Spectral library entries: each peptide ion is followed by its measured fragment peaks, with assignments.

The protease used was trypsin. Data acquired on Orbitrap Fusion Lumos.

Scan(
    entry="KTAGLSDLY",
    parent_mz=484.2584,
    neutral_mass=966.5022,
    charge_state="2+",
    data=[(119.049, 4), (120.081, 1), (123.044, 4), (129.102, 8), (136.076, 60, "immonium Y"), (143.118, 4, "int(GL-CO)"), (147.044, 4), (155.117, 1), (165.054, 59), (169.170, 1), (171.113, 3, "int(GL)"), (182.081, 96, "y1"), (183.113, 1, "int(LS-H2O)"), (197.129, 4), (197.165, 2), (201.123, 6, "int(LS)"), (203.066, 5, "int(SD)"), (212.140, 2, "b2-H2O"), (214.155, 2), (215.138, 3), (228.135, 2), (229.118, 2, "int(DL)"), (230.113, 4, "int(TAG)"), (230.149, 2, "b2"), (242.149, 2, "int(AGL)"), (249.161, 1), (257.159, 2), (270.145, 3), (295.164, 10, "y2"), (299.174, 1), (301.187, 4, "b3"), (315.203, 3), (316.149, 5, "int(LSD)"), (329.181, 2, "int(AGLS)"), (340.196, 1, "b4-H2O"), (343.196, 5, "int(TAGL)"), (355.162, 2), (358.209, 5, "b4"), (373.171, 3, "int(GLSD)"), (426.195, 4), (433.209, 1), (443.298, 5, "a5"), (444.205, 5), (453.282, 3, "b5-H2O"), (458.259, 2), (471.292, 17, "b5"), (486.256, 4), (503.297, 2), (510.272, 4), (510.763, 2), (527.250, 3), (529.295, 3), (539.280, 2), (539.359, 2), (540.309, 5, "b6-H2O"), (545.254, 4), (557.290, 6), (558.322, 8, "b6"), (584.377, 1), (601.370, 2), (609.332, 1), (610.319, 1), (627.344, 1), (632.335, 3), (637.328, 4), (640.325, 1), (645.355, 2, "a7"), (655.337, 16, "b7-H2O"), (667.300, 1), (673.350, 100, "b7"), (740.431, 2), (741.412, 5), (750.413, 2), (758.439, 17, "a8"), (768.423, 11, "b8-H2O"), (786.434, 28, "b8"), (795.399, 9)]
)
How sure: 99%

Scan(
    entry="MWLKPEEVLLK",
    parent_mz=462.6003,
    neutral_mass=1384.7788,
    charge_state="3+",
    data=[(104.053, 29, "immonium M"), (129.102, 63, "y1-H2O"), (130.065, 5), (130.086, 8, "y1-NH3"), (132.080, 2), (136.076, 10), (147.113, 12, "y1"), (159.059, 8), (159.091, 13, "immonium W"), (170.060, 3), (184.060, 1), (184.097, 1), (187.087, 6), (197.106, 2), (197.163, 1), (199.107, 2, "int(PE-CO)"), (199.180, 1), (200.143, 3), (201.087, 7), (201.122, 1, "int(EV-CO)"), (207.112, 3), (211.107, 2, "int(EV-H2O)"), (225.159, 1), (227.102, 3, "int(PE)"), (227.155, 1), (229.118, 3, "int(EV)"), (235.107, 7), (235.144, 27), (242.186, 8, "y2-H2O"), (245.110, 5), (255.149, 9), (260.197, 8, "y2"), (263.138, 35), (272.176, 20, "int(WL-CO)"), (290.132, 29, "a2"), (300.171, 5, "int(WL)"), (316.164, 3), (318.127, 7, "b2"), (334.175, 17), (342.202, 1, "int(EVL)"), (356.146, 11, "int(PEE)"), (364.149, 5), (373.280, 6, "y3"), (411.239, 2), (427.220, 3), (431.212, 1, "b3"), (435.222, 2), (455.214, 14, "int(PEEV)"), (469.777, 2, "y8-NH3^2"), (470.287, 1), (472.348, 4, "y4"), (475.784, 1), (476.280, 1), (525.799, 1), (540.302, 5), (550.286, 1), (568.296, 14, "int(PEEVL)"), (583.308, 2), (601.391, 5, "y5"), (653.385, 3), (663.373, 2), (681.379, 8, "int(PEEVLL)"), (696.391, 4), (699.398, 1), (730.432, 5, "y6"), (783.401, 1), (809.474, 6, "y7-H2O"), (827.486, 100, "y7"), (882.475, 2), (914.449, 1, "b7"), (955.581, 34, "y8"), (995.556, 3), (996.546, 1), (1013.520, 1, "b8"), (1068.664, 3, "y9"), (1237.721, 3, "y10-NH3"), (1254.739, 11, "y10"), (1337.781, 5)]
)
How sure: 99%

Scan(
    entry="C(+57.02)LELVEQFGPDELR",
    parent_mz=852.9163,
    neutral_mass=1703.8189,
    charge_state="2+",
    data=[(102.054, 1, "immonium E"), (110.071, 2), (120.080, 2, "immonium F"), (129.102, 1), (133.043, 10, "a1"), (155.118, 5), (158.092, 1, "y1-NH3"), (161.037, 3), (169.133, 1), (175.119, 14, "y1"), (183.113, 4), (185.164, 2, "int(LV-CO)"), (197.128, 3), (201.105, 2), (201.124, 1), (213.085, 2, "int(PD)"), (213.159, 1, "int(LV)"), (215.138, 5, "int(LE-CO)"), (226.117, 2), (228.115, 2), (229.098, 8), (230.108, 1), (240.097, 2), (243.133, 11, "int(LE)"), (244.091, 1), (246.126, 83, "a2"), (257.098, 6), (260.104, 2), (274.121, 52, "b2"), (288.202, 21, "y2"), (312.155, 2), (318.176, 2), (324.192, 2, "int(ELV-H2O)"), (328.169, 1), (342.129, 3, "int(PDE)"), (342.200, 3, "int(ELV)"), (356.218, 7, "int(LEL)"), (357.172, 2), (373.190, 3), (375.170, 3, "a3"), (385.154, 6, "b3-H2O"), (386.140, 4), (399.150, 2, "int(GPDE)"), (399.236, 2, "y3-H2O"), (403.163, 100, "b3"), (411.221, 1), (417.244, 24, "y3"), (425.239, 1), (455.213, 2, "int(PDEL)"), (457.210, 3), (470.243, 2), (471.234, 1), (472.242, 1), (488.255, 6, "a4"), (498.236, 3, "b4-H2O"), (499.223, 2), (502.237, 4), (515.244, 2, "y4-NH3"), (516.248, 23, "b4"), (546.220, 1), (569.291, 1), (570.294, 2), (587.320, 2, "a5"), (612.296, 4, "y5-NH3"), (615.315, 4, "b5"), (629.326, 17, "y5"), (669.319, 7, "y6-NH3"), (686.346, 52, "y6"), (816.389, 5, "y7-NH3"), (833.412, 44, "y7"), (839.534, 1), (841.544, 1), (943.457, 4, "y8-H2O"), (944.450, 12, "y8-NH3"), (945.440, 6), (961.471, 31, "y8"), (1055.486, 3), (1056.470, 2), (1072.503, 20, "y9-H2O"), (1090.514, 96, "y9"), (1105.576, 1), (1154.570, 1), (1172.558, 3, "y10-NH3"), (1189.581, 71, "y10"), (1285.638, 1, "y11-NH3"), (1302.664, 39, "y11"), (1413.688, 5, "y12-H2O"), (1415.708, 1), (1431.706, 34, "y12")]
)
How sure: 99%